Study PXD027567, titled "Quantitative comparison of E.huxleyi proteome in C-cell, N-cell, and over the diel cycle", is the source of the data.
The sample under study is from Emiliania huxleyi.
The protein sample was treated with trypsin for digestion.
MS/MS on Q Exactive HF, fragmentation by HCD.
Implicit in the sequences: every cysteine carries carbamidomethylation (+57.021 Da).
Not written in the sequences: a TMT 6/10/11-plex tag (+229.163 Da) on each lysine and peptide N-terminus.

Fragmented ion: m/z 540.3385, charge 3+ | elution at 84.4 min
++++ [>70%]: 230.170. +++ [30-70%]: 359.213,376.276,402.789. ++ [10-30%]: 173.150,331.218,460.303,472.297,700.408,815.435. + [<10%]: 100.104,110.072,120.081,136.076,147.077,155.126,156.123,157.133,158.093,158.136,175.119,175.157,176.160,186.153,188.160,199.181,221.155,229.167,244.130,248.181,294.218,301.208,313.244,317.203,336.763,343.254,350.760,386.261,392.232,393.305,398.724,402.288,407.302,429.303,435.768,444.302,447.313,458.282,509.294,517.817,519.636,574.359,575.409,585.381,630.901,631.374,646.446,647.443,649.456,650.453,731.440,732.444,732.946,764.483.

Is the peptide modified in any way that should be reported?
No, none.

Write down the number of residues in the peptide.
Number of residues: 8.

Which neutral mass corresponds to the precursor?
A neutral mass of 1617.994 Da follows from (m/z − 1.00728) × 3.

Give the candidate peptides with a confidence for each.
ELIDDAKK (confidence 0.98)

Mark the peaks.
  376.276 y1 +K
  402.789 y3++ +AK
  460.303 y4++ +D
  517.817 y5++ +D
  574.359 y6++ +I
  630.901 y7++ +L
  359.213 b1 +E
  472.297 b2 +L
  585.381 b3 +I
  700.408 b4 +D
  815.435 b5 +D
  331.218 a1
  444.302 a2
  429.303 internal AK
  230.170 whole tag

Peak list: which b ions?
b1, b2, b3, b4 and b5.

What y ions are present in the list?
y1, y3, y4, y5, y6 and y7.

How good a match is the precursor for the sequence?
With a calculated m/z of 540.3376, the error comes to +1.6 ppm.

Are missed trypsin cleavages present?
Missed sites: 1, after K7.